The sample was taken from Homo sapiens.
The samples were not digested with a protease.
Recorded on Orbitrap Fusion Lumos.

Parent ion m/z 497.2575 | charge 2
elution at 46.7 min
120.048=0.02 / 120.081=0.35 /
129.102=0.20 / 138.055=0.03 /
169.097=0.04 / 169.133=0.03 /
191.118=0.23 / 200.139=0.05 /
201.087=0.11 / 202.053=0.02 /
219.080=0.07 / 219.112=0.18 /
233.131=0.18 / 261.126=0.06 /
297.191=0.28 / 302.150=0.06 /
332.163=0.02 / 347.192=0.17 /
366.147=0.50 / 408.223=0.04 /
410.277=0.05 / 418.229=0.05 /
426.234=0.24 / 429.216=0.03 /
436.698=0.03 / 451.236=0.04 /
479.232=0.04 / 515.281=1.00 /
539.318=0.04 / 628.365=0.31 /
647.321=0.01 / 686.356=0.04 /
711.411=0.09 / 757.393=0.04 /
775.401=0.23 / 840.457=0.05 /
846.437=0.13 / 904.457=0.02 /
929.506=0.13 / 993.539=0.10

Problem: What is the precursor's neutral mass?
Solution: 992.500 Da [(m/z − 1.00728) × 2].

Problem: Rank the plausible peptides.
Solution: FAM[+15.9949]IPAKEA
Match probability: 99%

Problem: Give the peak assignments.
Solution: 347.192 (y3), 418.229 (y4), 515.281 (y5), 628.365 (y6), 775.401 (y7), 846.437 (y8), 219.112 (b2), 366.147 (b3), 479.232 (b4), 647.321 (b6), 904.457 (b8), 201.087 (y2-H2O), 302.150 (b3-CH4SO), 840.457 (b8-CH4SO), 191.118 (a2), 451.236 (a4), 169.097 (int(PA)), 200.139 (int(AK)), 219.080 (int(AM[+15.9949])), 233.131 (int(M[+15.9949]I-CO)), 261.126 (int(M[+15.9949]I)), 297.191 (int(PAK)), 332.163 (int(AM[+15.9949]I)), 410.277 (int(IPAK)), 426.234 (int(PAKE)), 429.216 (int(AM[+15.9949]IP)), 120.081 (immonium F)

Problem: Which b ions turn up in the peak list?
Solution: b2, b3, b4, b6 and b8.

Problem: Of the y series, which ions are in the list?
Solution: y3, y4, y5, y6, y7 and y8.

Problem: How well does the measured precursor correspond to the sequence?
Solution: The error is +0.3 ppm relative to the theoretical m/z of 497.2573.